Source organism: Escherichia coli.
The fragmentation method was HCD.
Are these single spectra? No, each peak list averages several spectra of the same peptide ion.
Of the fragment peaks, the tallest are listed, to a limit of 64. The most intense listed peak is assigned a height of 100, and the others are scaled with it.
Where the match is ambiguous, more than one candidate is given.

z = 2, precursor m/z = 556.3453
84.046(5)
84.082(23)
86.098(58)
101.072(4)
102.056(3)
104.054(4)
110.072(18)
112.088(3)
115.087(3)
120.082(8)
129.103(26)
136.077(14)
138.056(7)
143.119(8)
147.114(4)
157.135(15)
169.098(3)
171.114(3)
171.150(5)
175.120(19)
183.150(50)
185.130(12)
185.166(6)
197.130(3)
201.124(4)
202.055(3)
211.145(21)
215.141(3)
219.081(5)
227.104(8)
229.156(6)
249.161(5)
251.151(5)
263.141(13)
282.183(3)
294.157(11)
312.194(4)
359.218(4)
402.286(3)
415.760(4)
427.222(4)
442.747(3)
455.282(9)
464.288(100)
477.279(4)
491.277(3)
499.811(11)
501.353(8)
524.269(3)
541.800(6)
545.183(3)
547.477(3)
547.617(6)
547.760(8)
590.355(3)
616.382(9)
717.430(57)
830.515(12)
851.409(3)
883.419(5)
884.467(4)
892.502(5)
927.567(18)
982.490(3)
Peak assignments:
* 84.082 = K-NH3 immonium
* 86.098 = L/I immonium
* 112.088 = R-NH3 immonium
* 157.135 = a2
* 169.098 = int AP
* 175.120 = y1
* 183.150 = int PI-CO
* 185.130 = b2
* 197.130 = int IT-H2O
* 211.145 = int PI
* 215.141 = int IT
* 282.183 = b3
* 312.194 = int PIT
* 359.218 = y6^2
* 402.286 = y3
* 415.760 = y7^2
* 427.222 = int PITD
* 455.282 = y8-H2O^2
* 464.288 = y8^2
* 499.811 = y9^2
* 501.353 = y4
* 616.382 = y5
* 717.430 = y6
* 830.515 = y7
* 927.567 = y8
Possible peptides:
1) LAPITDVVKR, probability 99%
Modifications: none | Bond coverage: 8 of 9 | Protein's organism: Escherichia coli